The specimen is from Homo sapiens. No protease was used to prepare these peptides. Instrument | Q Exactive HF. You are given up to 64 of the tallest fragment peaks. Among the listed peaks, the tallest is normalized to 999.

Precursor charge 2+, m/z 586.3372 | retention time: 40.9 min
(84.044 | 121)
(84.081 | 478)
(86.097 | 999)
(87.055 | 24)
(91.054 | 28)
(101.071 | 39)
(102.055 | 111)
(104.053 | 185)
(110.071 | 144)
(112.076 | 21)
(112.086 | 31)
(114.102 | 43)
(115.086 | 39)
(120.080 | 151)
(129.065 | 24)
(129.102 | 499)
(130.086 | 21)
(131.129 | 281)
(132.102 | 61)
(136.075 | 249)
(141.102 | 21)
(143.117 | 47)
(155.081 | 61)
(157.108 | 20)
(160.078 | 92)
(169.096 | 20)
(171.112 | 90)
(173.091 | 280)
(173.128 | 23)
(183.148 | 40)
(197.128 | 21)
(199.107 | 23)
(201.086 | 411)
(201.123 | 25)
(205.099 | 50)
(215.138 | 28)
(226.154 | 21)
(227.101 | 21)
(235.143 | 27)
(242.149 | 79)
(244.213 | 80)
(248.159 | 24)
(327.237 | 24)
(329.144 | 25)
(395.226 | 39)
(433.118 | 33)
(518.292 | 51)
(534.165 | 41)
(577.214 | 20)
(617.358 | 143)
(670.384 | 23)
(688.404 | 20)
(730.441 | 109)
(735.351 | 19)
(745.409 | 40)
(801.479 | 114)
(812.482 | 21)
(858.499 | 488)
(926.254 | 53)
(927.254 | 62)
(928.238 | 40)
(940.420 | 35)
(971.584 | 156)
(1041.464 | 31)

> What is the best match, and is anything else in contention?
AEIGAIVRETL
Posterior probability: 99%

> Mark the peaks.
imm(E-H2O) = 84.044, imm(L/I) = 86.097, internal GA-CO = 101.071, imm(E) = 102.055, imm(R-NH3) = 112.086, internal GA = 129.065, y1 = 132.102, internal IG-CO = 143.117, internal IG = 171.112, a2 = 173.091, b2 = 201.086, y2-H2O = 215.138, internal IGA = 242.149, y4 = 518.292, y5 = 617.358, y6 = 730.441, y7 = 801.479, y8 = 858.499, y9 = 971.584